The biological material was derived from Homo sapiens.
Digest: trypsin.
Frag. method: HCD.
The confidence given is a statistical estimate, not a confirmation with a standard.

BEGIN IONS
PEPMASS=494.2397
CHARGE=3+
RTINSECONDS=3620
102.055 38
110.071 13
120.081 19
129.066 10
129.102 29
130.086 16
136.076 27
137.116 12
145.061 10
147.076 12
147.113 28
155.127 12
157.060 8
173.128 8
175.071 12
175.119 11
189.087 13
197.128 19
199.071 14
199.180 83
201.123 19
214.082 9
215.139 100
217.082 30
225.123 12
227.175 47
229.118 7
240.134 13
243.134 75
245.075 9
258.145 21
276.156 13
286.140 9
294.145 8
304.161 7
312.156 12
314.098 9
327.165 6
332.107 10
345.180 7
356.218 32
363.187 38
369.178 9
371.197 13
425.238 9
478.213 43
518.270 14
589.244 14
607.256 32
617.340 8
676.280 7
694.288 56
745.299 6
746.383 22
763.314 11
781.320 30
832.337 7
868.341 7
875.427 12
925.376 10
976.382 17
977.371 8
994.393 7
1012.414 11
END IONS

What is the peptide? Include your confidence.
ILELSGSSSEDSEK
ID confidence: 0.99
Close rivals: nothing close

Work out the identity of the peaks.
| m/z | ion |
|---|---|
| 147.113 | y(1) |
| 276.156 | y(2) |
| 363.187 | y(3) |
| 478.213 | y(4) |
| 607.256 | y(5) |
| 694.288 | y(6) |
| 781.320 | y(7) |
| 925.376 | y(9) |
| 1012.414 | y(10) |
| 227.175 | b(2) |
| 356.218 | b(3) |
| 129.102 | y(1)-H2O |
| 130.086 | y(1)-NH3 |
| 258.145 | y(2)-H2O |
| 345.180 | y(3)-H2O |
| 589.244 | y(5)-H2O |
| 676.280 | y(6)-H2O |
| 763.314 | y(7)-H2O |
| 994.393 | y(10)-H2O |
| 199.180 | a(2) |
| 145.061 | internal-SG |
| 147.076 | internal-SS-CO |
| 157.060 | internal-SS-H2O |
| 173.128 | internal-LS-CO |
| 175.071 | internal-SS |
| 189.087 | internal-SE-CO |
| 199.071 | internal-SE-H2O |
| 201.123 | internal-LS |
| 215.139 | internal-LE-CO |
| 217.082 | internal-SE |
| 225.123 | internal-LE-H2O |
| 243.134 | internal-LE |
| 245.075 | internal-ED |
| 314.098 | internal-SED-H2O |
| 332.107 | internal-SED |
| 102.055 | imm. E |

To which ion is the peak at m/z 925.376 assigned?
m/z 925.376 is assigned as y(9), that is, the last 9 residues (GSSSEDSEK), charge 1+.

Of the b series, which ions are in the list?
b2 and b3.

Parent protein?
DNA-dependent protein kinase catalytic subunit (PRKDC, P78527), residues 3359 to 3372.

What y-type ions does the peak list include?
y1, y2, y3, y4, y5, y6, y7, y9 and y10.